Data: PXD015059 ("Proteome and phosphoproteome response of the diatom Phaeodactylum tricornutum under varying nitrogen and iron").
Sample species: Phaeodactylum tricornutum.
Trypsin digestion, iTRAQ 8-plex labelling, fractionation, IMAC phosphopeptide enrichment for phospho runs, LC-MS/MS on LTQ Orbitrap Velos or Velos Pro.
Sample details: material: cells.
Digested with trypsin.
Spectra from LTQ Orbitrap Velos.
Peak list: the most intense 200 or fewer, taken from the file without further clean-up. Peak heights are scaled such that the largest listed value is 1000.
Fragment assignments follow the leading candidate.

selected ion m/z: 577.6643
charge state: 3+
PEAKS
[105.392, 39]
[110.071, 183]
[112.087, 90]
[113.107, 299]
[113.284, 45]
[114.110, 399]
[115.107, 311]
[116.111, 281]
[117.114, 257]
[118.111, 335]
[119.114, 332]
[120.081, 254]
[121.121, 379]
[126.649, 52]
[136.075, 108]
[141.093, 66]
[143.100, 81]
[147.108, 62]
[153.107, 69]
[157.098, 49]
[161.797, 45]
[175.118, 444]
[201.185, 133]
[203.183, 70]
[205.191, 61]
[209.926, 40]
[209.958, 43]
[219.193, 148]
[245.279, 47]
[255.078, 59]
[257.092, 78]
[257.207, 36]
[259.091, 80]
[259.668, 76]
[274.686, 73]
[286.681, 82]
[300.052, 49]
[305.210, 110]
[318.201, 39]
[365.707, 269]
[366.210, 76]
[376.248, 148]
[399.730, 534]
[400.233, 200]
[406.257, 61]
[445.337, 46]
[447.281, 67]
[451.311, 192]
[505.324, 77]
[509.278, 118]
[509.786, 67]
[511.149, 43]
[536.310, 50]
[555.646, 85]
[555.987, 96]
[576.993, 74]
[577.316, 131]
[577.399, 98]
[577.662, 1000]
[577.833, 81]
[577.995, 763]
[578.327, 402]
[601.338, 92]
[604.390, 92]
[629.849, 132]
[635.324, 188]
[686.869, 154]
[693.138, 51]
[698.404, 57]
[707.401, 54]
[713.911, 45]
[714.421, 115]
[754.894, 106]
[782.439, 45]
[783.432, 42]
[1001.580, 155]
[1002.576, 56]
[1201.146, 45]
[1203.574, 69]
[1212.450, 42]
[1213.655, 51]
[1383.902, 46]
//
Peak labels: 175.118 is y1, 601.338 is y5, 714.421 is y6, 1001.580 is y9, 1213.655 is y11, 259.668 is b2^2, 365.707 is b4^2, 509.278 is b7^2, 629.849 is b9^2, 686.869 is b10^2, 577.662 is precursor^3, 112.087 is imm(R-NH3), 305.210 is whole tag, 113.107 is reporter ion, 114.110 is reporter ion, 115.107 is reporter ion, 116.111 is reporter ion, 117.114 is reporter ion, 118.111 is reporter ion, 119.114 is reporter ion, 121.121 is reporter ion, 366.210 is b4^2 M+1, 577.995 is precursor^3 M+1, 578.327 is precursor^3 M+2, 1002.576 is y9 M+1
Assignment: (itraq8)-GRPDSTVLQNLAR
P(correct): 99%
Not ruled out: none found
Mods: an iTRAQ 8-plex tag on the N-terminus
Precursor mass error: -1.8 ppm
Cleavages seen: 7 of 12
Protein match: Uncharacterized protein (PHATR_46675, B5Y3F0)
Residues: 189-201
Residues the ladder does not order: G1-R2, P3-D4, S5-V7, L11-A12